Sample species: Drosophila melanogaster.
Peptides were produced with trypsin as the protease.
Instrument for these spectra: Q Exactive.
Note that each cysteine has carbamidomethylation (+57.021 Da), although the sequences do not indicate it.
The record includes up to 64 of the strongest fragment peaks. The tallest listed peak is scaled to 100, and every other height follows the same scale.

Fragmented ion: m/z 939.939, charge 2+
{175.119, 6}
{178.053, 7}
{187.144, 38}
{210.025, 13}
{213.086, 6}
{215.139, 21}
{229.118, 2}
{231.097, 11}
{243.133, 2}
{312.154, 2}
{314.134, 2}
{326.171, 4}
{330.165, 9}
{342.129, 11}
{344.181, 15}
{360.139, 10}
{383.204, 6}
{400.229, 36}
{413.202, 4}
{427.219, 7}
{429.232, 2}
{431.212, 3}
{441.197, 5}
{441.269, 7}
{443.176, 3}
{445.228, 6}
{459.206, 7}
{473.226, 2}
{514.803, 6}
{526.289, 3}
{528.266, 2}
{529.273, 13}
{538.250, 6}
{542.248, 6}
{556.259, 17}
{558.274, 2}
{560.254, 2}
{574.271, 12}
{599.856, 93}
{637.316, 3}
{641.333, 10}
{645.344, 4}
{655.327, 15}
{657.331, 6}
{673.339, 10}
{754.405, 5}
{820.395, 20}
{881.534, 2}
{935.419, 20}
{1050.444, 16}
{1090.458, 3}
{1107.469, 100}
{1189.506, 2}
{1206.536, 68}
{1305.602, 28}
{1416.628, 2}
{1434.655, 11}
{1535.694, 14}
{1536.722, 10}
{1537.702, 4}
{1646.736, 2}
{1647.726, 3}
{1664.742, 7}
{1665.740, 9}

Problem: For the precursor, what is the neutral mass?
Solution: Result 1877.863 Da; calc: (m/z − 1.00728) × 2.

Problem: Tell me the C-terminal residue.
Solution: Residue: arginine (R).

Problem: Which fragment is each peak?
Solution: 1107.47 = y9, 1206.54 = y10, 187.14 = a2, 400.23 = y3, 1305.60 = y11, 215.14 = b2, 935.42 = y7, 820.40 = y6, 556.26 = b5-H2O, 1050.44 = y8, 344.18 = b3, 655.33 = b6-H2O, 1535.69 = y13, 529.27 = y4, 574.27 = b5, 1434.66 = y12, 342.13 = int. ETE-H2O, 231.10 = int. ET, 673.34 = b6, 360.14 = int. ETE, 1665.74 = y14 isotope, 330.17 = int. TEV, 459.21 = int. ETEV, 427.22 = b4-H2O, 1664.74 = y14, 175.12 = y1, 213.09 = int. ET-H2O, 657.33 = y5, 445.23 = b4, 383.20 = y3-NH3, 754.41 = b7-H2O, 326.17 = b3-H2O, 645.34 = a6, 1647.73 = y14-NH3, 229.12 = int. EV, 243.13 = int. IE, 312.15 = int. TEV-H2O, 1189.51 = y10-NH3, 429.23 = int. TEVV, 1416.63 = y12-H2O, 473.23 = int. IETE, 1646.74 = y14-H2O

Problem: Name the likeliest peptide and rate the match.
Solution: TIETEVVGDDYQEPQR
Confidence in the match: confident, 99%
Alternative assignments: none close

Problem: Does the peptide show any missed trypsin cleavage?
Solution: No site was missed.